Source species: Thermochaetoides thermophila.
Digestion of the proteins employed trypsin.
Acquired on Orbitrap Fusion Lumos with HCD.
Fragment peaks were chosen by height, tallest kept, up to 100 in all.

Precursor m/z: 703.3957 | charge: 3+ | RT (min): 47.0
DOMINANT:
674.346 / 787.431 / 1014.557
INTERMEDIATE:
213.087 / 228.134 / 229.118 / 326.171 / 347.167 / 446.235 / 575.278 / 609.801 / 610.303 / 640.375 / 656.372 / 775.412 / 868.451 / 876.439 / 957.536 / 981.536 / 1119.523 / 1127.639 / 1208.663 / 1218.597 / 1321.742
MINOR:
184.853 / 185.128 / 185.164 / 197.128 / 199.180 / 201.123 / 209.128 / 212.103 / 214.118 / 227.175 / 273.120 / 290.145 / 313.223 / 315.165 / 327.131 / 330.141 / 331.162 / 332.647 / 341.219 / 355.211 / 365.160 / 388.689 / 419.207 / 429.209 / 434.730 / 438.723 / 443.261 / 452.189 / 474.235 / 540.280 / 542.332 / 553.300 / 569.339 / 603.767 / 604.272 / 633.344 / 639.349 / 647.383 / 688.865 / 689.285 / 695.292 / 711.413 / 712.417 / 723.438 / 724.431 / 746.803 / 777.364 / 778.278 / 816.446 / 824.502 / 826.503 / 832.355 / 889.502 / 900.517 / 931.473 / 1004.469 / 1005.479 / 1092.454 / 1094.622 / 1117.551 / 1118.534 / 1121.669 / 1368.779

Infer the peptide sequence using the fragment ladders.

Precursor m/z = 703.3957, charge = 3+, neutral mass = 2107.165 Da.

y fragments, read from the C-terminus, starting with one water and one proton (19.018):
y2 290.145: +271.127 = a gap that fits D + R (order open)
y3 347.167: +57.022 = G
y4 446.235: +99.068 = V
y5 575.278: +129.043 = E
y6 674.346: +99.068 = V
y7 787.431: +113.085 = L/I
y8 900.517: +113.086 = L/I
y9 957.536: +57.019 = G
y10 1014.557: +57.021 = G
y11 1127.639: +113.082 = L/I
Going from the last y ion to the whole peptide (MH+): 980.53 = a gap (residues unknown)

Beginning at a proton (1.007), read the b ions from the N-terminus:
b? 443.261: +442.254 = a gap (residues unknown)
b? 542.332: +99.071 = V
b? 656.372: +114.040 = N
b? 868.451: +212.079 = a gap that fits D + P (order open)
b? 981.536: +113.085 = L/I
b? 1094.622: +113.086 = L/I
b? 1208.663: +114.041 = a mass that would fit N, or G + G
b? 1321.742: +113.079 = L/I

From these steps alone: <gap 442.254>VN<gap 212.079>LLGGLLVEVG<gap 271.127>. L stands for leucine or isoleucine, which have the same mass.

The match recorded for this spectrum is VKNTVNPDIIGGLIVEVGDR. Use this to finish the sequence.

Gap 442.254 -> VKNT (442.254)
Gap 212.079 -> PD (212.080)
Gap 271.127 -> DR (271.128)
The peptide's calculated mass is 2107.164 Da.

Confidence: 0.99
Peak identities:
y2: 290.15
y3: 347.17
y4: 446.24
y5: 575.28
y6: 674.35
y7: 787.43
y8: 900.52
y9: 957.54
y10: 1014.56
y11: 1127.64
b4: 443.26
b5: 542.33
b6: 656.37
b8: 868.45
b8^2: 434.73
b9: 981.54
b10: 1094.62
b12: 1208.66
b13: 1321.74
y2-17: 273.12
y3-17: 330.14
y4-17: 429.21
y15-17^2: 775.41
b6-17: 639.35
II-28 internal: 199.18
TV internal: 201.12
NP internal: 212.10
PD internal: 213.09
VN internal: 214.12
II internal: 227.18
IGG internal: 228.13
DI internal: 229.12
NTV internal: 315.17
PDI internal: 326.17
NPD internal: 327.13
IIGG internal: 341.22
PDIIGG internal: 553.30